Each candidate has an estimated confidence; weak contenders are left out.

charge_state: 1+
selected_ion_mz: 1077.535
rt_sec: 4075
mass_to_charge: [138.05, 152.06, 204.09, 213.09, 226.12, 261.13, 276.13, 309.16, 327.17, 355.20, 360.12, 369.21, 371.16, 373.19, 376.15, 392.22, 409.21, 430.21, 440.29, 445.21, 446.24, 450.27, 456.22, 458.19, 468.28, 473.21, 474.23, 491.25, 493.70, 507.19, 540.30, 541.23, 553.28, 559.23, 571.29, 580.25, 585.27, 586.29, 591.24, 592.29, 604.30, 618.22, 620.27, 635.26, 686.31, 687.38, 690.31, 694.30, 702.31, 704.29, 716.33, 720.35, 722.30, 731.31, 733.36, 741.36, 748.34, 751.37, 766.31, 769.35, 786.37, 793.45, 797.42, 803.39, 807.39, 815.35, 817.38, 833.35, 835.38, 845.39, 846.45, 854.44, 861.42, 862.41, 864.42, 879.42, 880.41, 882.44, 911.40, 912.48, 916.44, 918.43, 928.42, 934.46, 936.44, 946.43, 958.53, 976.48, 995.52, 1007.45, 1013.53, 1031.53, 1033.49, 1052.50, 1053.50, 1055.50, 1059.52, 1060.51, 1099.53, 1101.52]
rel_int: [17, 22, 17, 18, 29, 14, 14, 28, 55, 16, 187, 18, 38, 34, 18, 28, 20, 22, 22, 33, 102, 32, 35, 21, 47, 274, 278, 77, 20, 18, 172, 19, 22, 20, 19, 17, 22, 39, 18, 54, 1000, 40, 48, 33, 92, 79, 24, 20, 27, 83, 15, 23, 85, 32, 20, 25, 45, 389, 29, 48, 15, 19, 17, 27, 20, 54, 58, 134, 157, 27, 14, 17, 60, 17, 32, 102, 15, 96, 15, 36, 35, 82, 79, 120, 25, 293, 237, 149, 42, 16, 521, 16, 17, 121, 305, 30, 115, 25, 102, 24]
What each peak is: 392.22 (y3), 604.30 (y5), 751.37 (y6), 879.42 (y7), 976.48 (y8), 327.17 (b3), 474.23 (b4), 571.29 (b5), 686.31 (b6), 833.35 (b7), 946.43 (b8), 540.30 (y5-CH4SO), 586.29 (y5-H2O), 733.36 (y6-H2O), 861.42 (y7-H2O), 912.48 (y8-CH4SO), 456.22 (b4-H2O), 553.28 (b5-H2O), 769.35 (b7-CH4SO), 882.44 (b8-CH4SO), 928.42 (b8-H2O), 446.24 (a4), 918.43 (a8), 1013.53 (parent-CH4SO), 1059.52 (parent-H2O), 1060.51 (parent-NH3), 213.09 (int PD), 226.12 (int PQ), 261.13 (int M[Oxidation]I), 276.13 (int QF), 360.12 (int PDM[Oxidation]), 373.19 (int PQF), 376.15 (int DM[Oxidation]I), 473.21 (int PDM[Oxidation]I), 507.19 (int FPDM[Oxidation]), 585.27 (int PQFPD)
ID: TPQFPDM[Oxidation]IL
Confidence in the match: 99%
Alternatives: none
Elemental formula: C49H76N10O15S
Share of listed intensity explained: 62%
Bond coverage: 8 of 8
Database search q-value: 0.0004
Protein: Small ribosomal subunit protein RACK1 (RACK1, P63244)
Position in protein: 24-32
Organism: Homo sapiens
Precursor neutral mass: 1076.528 Da

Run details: Sample organism: Homo sapiens. No protease was used to prepare these peptides. The experiment used Q Exactive as its mass spectrometer.